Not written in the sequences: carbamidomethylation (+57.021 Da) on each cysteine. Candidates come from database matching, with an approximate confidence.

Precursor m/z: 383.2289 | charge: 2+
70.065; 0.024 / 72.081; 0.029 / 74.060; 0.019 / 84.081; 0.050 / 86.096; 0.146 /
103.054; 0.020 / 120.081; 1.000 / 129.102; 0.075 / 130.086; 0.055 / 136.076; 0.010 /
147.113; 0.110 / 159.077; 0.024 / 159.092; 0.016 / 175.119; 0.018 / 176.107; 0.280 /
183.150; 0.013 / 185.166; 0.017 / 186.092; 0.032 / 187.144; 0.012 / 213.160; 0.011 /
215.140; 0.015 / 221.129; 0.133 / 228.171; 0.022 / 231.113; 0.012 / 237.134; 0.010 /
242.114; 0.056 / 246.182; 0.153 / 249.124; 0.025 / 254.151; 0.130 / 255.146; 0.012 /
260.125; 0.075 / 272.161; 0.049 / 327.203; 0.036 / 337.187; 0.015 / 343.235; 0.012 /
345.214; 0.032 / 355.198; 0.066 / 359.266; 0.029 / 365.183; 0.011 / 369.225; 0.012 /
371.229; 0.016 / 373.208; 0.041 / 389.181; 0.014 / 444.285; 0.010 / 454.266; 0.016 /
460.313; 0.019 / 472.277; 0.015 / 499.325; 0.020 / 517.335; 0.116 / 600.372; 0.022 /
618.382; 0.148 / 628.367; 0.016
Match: FTGTIVK (near certain, 99%)
Monoisotopic mass: 764.4432 Da
Share of listed intensity explained: 80%
Source protein: Dihydrolipoamide acetyltransferase component of pyruvate dehydrogenase complex (TGME49_319920, A0A125YJJ9)
Residues: 121-127
Organism: Toxoplasma gondii
Order not shown by the fragments: none
Assignments:
70.065; 0.024 [?] / 72.081; 0.029 [imm. V] / 74.060; 0.019 [imm. T] / 84.081; 0.050 [imm. K-NH3] / 86.096; 0.146 [imm. L/I] /
103.054; 0.020 [?] / 120.081; 1.000 [imm. F] / 129.102; 0.075 [y(1)-H2O] / 130.086; 0.055 [y(1)-NH3] / 136.076; 0.010 [?] /
147.113; 0.110 [y(1)] / 159.077; 0.024 [TG internal] / 159.092; 0.016 [?] / 175.119; 0.018 [?] / 176.107; 0.280 [?] /
183.150; 0.013 [?] / 185.166; 0.017 [IV-CO internal] / 186.092; 0.032 [?] / 187.144; 0.012 [TI-CO internal] / 213.160; 0.011 [IV internal] /
215.140; 0.015 [TI internal] / 221.129; 0.133 [a(2)] / 228.171; 0.022 [y(2)-H2O] / 231.113; 0.012 [b(2)-H2O] / 237.134; 0.010 [?] /
242.114; 0.056 [TGT-H2O internal] / 246.182; 0.153 [y(2)] / 249.124; 0.025 [b(2)] / 254.151; 0.130 [GTI-H2O internal] / 255.146; 0.012 [?] /
260.125; 0.075 [TGT internal] / 272.161; 0.049 [GTI internal] / 327.203; 0.036 [?] / 337.187; 0.015 [?] / 343.235; 0.012 [?] /
345.214; 0.032 [?] / 355.198; 0.066 [?] / 359.266; 0.029 [y(3)] / 365.183; 0.011 [?] / 369.225; 0.012 [?] /
371.229; 0.016 [GTIV internal] / 373.208; 0.041 [TGTI internal] / 389.181; 0.014 [b(4)-H2O] / 444.285; 0.010 [?] / 454.266; 0.016 [?] /
460.313; 0.019 [y(4)] / 472.277; 0.015 [?] / 499.325; 0.020 [y(5)-H2O] / 517.335; 0.116 [y(5)] / 600.372; 0.022 [y(6)-H2O] /
618.382; 0.148 [y(6)] / 628.367; 0.016 [?]

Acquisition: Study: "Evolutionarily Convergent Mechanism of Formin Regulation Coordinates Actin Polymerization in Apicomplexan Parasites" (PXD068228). Origin (species): Toxoplasma gondii ME49. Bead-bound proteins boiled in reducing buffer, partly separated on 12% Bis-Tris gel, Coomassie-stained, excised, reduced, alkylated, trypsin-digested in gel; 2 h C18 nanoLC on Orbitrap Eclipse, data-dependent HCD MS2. Sample conditions: strain: ME49; extract: in-gel tryptic digest. The peptides result from digestion with trypsin. The mass spectrometer used for acquisition was Orbitrap Eclipse.